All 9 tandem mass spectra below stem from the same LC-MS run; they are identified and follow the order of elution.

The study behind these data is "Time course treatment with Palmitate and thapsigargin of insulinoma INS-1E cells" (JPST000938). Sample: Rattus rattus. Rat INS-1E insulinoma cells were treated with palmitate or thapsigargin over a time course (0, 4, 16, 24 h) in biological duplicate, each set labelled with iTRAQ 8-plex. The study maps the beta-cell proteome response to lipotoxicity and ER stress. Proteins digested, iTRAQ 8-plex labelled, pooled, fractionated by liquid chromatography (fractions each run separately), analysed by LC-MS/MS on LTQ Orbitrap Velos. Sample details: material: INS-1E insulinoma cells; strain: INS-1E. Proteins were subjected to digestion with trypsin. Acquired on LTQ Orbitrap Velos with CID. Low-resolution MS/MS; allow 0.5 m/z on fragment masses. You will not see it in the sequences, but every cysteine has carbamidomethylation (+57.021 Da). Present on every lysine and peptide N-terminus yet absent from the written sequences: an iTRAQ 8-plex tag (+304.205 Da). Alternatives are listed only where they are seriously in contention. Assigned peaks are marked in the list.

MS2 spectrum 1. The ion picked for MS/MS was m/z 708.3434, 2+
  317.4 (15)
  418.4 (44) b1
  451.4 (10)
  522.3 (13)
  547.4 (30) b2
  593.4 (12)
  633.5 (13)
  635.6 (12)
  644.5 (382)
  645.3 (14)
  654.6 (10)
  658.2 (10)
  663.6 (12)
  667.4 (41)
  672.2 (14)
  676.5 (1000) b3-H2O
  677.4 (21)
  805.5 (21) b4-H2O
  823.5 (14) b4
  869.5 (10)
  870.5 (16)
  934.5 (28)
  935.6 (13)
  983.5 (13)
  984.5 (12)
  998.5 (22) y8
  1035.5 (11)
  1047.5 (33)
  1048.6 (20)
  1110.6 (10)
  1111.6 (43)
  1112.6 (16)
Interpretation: LEM[Oxidation]EM[Oxidation]EAAR
Conf.: very high
Runners-up: none in contention

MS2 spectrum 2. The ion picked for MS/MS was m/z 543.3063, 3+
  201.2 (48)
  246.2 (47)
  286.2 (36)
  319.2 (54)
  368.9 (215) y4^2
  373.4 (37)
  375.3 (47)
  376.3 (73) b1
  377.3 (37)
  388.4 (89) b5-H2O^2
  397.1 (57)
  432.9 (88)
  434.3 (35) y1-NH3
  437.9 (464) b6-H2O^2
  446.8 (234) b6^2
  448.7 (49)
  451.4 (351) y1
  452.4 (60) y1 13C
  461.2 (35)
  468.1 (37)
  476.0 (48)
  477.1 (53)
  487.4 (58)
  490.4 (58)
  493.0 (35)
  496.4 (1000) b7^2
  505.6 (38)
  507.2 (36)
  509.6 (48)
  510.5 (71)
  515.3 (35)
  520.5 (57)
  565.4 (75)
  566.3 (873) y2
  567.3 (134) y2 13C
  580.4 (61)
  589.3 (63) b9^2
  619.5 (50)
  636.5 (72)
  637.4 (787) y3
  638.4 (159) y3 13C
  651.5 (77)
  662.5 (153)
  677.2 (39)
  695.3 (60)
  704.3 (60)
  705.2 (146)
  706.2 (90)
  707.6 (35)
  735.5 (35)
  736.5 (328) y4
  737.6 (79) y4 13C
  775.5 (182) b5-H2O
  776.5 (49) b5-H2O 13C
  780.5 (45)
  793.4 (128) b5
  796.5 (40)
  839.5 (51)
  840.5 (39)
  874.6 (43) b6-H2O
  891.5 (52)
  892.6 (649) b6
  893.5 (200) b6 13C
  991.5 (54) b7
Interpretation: ATNDSVVADK
Conf.: very high
Runners-up: none in contention

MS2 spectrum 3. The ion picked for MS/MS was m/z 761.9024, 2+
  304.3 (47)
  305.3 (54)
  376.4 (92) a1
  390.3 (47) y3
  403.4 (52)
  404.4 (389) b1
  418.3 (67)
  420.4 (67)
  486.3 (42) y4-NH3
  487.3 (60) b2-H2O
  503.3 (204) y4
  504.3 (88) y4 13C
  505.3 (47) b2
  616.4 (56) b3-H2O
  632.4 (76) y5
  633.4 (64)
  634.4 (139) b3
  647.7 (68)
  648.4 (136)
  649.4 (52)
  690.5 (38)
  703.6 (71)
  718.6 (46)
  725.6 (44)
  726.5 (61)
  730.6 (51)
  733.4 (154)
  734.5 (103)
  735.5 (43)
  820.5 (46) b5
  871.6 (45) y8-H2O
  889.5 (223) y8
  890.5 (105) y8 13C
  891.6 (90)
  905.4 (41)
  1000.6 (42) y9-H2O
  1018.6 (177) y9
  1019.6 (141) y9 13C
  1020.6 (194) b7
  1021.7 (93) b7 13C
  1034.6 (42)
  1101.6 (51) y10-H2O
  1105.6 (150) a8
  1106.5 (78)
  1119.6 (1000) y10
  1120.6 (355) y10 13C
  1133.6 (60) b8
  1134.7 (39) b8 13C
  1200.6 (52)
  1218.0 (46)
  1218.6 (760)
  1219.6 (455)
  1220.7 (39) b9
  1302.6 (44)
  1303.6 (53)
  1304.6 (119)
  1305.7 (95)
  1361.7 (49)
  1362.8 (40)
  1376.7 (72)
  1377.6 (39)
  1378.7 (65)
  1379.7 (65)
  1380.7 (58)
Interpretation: VTEEGAELSQR
Conf.: very high
Runners-up: none in contention

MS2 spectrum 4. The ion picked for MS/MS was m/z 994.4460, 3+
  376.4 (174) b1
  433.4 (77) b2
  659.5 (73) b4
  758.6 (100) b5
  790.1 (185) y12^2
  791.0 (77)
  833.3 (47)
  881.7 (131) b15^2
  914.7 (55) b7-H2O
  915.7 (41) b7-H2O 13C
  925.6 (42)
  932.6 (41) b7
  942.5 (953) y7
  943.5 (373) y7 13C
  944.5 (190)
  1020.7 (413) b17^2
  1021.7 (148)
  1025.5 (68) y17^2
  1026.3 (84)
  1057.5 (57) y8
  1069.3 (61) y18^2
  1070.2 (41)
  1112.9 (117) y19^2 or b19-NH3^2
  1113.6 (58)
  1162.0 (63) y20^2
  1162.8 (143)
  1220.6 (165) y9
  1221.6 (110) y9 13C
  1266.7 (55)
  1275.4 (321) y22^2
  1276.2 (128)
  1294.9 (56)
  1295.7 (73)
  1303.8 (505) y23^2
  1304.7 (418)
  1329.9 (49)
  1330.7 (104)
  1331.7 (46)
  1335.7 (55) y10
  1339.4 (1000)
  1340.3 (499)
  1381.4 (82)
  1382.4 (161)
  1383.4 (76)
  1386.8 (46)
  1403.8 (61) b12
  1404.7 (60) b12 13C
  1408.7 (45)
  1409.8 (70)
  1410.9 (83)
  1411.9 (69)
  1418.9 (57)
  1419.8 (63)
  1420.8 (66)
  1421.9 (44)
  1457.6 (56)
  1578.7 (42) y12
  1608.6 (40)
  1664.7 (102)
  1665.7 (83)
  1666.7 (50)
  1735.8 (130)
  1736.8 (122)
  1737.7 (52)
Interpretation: AGPEVSSPGTSESRDYDSNCVFCR
Conf.: high
Runners-up: none in contention

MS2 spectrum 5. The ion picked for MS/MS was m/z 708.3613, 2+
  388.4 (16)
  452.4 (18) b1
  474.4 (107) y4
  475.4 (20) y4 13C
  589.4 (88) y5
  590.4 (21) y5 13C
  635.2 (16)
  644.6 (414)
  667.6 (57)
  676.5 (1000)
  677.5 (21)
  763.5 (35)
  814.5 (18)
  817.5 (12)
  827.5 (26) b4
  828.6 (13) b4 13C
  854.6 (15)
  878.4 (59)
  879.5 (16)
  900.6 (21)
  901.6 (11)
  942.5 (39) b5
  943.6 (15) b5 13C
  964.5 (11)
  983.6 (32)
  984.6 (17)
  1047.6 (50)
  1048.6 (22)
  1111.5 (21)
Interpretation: M[Oxidation]M[Oxidation]LDDIVSR
Conf.: high
Runners-up: none in contention

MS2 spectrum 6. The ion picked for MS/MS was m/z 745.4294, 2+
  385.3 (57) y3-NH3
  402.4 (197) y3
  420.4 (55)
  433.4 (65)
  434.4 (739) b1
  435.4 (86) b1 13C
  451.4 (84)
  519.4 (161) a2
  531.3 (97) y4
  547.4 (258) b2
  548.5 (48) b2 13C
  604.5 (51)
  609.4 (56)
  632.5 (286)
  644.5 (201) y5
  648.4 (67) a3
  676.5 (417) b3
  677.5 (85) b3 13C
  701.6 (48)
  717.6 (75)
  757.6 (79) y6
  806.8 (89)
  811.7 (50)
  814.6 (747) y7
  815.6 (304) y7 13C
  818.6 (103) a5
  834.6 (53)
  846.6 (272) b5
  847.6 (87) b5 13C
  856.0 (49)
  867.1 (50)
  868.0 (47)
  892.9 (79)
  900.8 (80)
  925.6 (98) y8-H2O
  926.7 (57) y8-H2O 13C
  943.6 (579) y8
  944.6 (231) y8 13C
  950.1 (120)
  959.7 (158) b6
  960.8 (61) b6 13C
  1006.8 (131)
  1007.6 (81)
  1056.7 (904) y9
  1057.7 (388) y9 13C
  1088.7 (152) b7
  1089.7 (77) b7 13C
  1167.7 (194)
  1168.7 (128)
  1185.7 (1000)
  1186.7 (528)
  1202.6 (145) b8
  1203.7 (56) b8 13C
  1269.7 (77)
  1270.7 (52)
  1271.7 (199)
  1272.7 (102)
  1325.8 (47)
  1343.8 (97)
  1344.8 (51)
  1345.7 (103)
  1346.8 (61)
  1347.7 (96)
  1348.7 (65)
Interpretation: EIEGLLENIR
Conf.: very high
Runners-up: none in contention

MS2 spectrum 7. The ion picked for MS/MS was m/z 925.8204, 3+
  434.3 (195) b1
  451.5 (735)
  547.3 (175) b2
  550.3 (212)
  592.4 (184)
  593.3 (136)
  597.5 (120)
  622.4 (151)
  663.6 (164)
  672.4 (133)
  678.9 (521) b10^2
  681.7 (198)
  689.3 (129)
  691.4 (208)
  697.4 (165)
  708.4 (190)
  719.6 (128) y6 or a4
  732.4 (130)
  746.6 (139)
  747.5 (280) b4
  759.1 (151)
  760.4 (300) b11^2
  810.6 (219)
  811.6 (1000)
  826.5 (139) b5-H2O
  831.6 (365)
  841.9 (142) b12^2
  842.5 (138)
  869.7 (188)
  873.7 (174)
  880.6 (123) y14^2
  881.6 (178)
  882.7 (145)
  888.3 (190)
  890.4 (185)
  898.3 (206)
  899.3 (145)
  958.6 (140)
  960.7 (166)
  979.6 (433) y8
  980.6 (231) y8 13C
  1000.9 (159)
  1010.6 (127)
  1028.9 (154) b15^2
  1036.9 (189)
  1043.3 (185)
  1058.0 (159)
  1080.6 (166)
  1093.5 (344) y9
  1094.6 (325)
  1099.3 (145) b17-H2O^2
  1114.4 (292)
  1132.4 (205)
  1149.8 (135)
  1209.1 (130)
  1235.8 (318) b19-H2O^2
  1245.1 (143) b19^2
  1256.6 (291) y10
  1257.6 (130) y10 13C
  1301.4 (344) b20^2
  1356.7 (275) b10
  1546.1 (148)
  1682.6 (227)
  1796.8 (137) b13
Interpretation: EIVTPDGLNLYYNPYTGCIIR
Conf.: high
Runners-up: none in contention

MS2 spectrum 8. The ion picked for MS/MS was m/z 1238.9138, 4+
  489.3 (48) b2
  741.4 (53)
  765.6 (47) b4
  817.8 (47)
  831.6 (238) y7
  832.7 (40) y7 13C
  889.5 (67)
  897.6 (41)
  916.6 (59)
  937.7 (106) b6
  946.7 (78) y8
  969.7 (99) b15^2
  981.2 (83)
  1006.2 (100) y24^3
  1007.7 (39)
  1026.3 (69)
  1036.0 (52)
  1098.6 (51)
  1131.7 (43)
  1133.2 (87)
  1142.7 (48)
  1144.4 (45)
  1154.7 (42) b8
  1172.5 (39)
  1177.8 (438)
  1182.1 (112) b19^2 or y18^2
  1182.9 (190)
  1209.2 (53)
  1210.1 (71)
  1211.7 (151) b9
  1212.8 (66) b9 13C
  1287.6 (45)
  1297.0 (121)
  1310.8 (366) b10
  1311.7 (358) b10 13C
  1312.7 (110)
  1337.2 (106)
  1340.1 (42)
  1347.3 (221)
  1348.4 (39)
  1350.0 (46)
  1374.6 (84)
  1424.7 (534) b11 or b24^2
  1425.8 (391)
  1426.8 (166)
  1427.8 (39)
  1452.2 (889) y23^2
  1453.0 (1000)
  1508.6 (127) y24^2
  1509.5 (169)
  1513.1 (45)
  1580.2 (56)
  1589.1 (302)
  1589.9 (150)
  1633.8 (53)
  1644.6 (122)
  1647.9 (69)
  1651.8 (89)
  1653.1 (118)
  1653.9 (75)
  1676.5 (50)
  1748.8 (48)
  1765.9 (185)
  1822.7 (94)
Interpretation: LALYTACGGVNPQQCLPITLDVGTENEELLKDPLYIGLR
Conf.: high
Runners-up: none in contention

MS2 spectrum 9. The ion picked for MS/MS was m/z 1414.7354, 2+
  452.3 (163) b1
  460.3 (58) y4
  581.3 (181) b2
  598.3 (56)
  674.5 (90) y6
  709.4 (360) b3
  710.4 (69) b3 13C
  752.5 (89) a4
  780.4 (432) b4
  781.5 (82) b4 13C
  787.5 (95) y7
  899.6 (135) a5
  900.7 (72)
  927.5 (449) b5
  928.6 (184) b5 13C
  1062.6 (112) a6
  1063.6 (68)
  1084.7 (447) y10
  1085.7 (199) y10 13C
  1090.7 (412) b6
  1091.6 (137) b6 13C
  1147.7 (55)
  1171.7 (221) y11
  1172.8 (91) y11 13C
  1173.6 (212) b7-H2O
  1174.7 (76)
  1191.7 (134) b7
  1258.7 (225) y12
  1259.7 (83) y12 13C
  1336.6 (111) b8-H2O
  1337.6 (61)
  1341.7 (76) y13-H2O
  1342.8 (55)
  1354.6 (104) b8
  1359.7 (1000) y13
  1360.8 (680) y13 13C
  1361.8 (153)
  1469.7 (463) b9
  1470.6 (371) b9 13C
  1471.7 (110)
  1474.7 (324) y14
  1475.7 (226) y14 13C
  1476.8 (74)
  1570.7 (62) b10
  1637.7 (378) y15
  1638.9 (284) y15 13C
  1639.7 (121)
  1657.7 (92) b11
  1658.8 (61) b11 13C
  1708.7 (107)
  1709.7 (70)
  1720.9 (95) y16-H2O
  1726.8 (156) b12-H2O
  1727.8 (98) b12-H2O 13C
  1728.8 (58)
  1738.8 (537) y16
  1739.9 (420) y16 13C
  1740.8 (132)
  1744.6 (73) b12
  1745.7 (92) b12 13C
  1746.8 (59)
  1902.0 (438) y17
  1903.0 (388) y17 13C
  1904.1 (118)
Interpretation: FEQAFYTYDTSSPSILTLTAIR
Conf.: very high
Runners-up: none in contention